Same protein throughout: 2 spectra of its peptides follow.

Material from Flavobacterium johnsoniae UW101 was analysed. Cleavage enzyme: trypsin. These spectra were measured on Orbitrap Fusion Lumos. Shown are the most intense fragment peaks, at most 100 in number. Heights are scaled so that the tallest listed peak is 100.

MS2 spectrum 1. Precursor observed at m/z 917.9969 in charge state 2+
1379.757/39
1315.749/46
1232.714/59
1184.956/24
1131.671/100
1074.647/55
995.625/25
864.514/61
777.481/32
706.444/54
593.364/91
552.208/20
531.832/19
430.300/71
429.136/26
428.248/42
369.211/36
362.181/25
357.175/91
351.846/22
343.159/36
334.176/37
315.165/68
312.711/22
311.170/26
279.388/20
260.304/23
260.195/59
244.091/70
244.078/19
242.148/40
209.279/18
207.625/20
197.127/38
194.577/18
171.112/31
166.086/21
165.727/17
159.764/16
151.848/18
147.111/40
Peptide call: IGADVM(ox)TGPLSAIYGLLK [0.99]
Peak labels:
  147.111 y1
  260.195 y2
  430.300 y4
  593.364 y5
  706.444 y6
  777.481 y7
  864.514 y8
  1074.647 y10
  1131.671 y11
  1232.714 y12
  1379.757 y13
  171.112 b2
  242.148 b3
  357.175 b4
  1315.749 y13-64
  244.091 internal GAD
  334.176 internal IYG
  343.159 internal GADV
  369.211 internal TGPL

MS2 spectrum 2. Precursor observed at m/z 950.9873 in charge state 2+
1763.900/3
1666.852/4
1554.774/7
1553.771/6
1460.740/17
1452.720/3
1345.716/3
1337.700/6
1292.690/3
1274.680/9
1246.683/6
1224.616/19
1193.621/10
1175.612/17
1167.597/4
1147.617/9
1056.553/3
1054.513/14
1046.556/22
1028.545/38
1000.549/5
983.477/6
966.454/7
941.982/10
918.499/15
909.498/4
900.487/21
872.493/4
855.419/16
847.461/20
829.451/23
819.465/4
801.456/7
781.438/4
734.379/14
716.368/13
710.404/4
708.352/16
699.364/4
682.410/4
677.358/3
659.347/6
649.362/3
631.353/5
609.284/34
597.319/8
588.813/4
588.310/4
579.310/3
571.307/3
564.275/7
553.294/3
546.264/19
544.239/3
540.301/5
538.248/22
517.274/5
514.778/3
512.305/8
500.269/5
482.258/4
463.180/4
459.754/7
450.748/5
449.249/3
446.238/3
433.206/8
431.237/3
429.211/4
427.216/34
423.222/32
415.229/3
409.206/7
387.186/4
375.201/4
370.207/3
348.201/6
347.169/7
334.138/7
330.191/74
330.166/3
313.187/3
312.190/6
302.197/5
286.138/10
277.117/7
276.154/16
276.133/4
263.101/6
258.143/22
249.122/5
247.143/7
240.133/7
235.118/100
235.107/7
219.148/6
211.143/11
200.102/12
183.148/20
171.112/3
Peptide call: HPLTDIGLAQFVADFEK [0.99]
Peak labels:
  276.154 y2
  423.222 y3
  538.248 y4
  609.284 y5
  708.352 y6
  855.419 y7
  983.477 y8
  1054.513 y9
  1167.597 y10
  1224.616 y11
  1337.700 y12
  1452.720 y13
  1553.771 y14
  1666.852 y15
  1763.900 y16
  235.118 b2
  348.201 b3
  449.249 b4
  564.275 b5
  677.358 b6
  734.379 b7
  847.461 b8
  918.499 b9
  459.754 b9^2
  1046.556 b10
  1193.621 b11
  597.319 b11^2
  1292.690 b12
  258.143 y2-18
  966.454 y8-17
  330.191 b3-18
  431.237 b4-18
  546.264 b5-18
  659.347 b6-18
  716.368 b7-18
  829.451 b8-18
  415.229 b8-18^2
  900.487 b9-18
  450.748 b9-18^2
  1028.545 b10-18
  514.778 b10-18^2
  1175.612 b11-18
  588.310 b11-18^2
  1274.680 b12-18
  1345.716 b13-18
  1460.740 b14-18
  649.362 a6
  819.465 a8
  941.982 prec-18^2
  171.112 internal IG
  183.148 internal PL-28
  200.102 internal AQ
  211.143 internal PL
  219.148 internal FV-28
  235.107 internal DF-28
  247.143 internal FV
  249.122 internal FE-28
  263.101 internal DF
  276.133 internal QF
  277.117 internal FE
  286.138 internal DIG
  312.190 internal PLT
  313.187 internal LAQ
  330.166 internal LTD
  334.138 internal ADF
  347.169 internal AQF
  370.207 internal GLAQ
  375.201 internal QFV
  387.186 internal TDIG
  427.216 internal PLTD
  433.206 internal FVAD
  446.238 internal AQFV
  463.180 internal ADFE
  540.301 internal PLTDI
  588.813 b11-18^2 M+1
  1554.774 y14 M+1

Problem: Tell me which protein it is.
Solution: Probable transaldolase (tal, A5FB46).

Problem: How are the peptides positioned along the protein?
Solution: IGADVMTGPLSAIYGLLK (181-198), HPLTDIGLAQFVADFEK (199-215).

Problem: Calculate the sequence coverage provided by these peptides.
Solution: 16% of the sequence (35 out of 218 residues).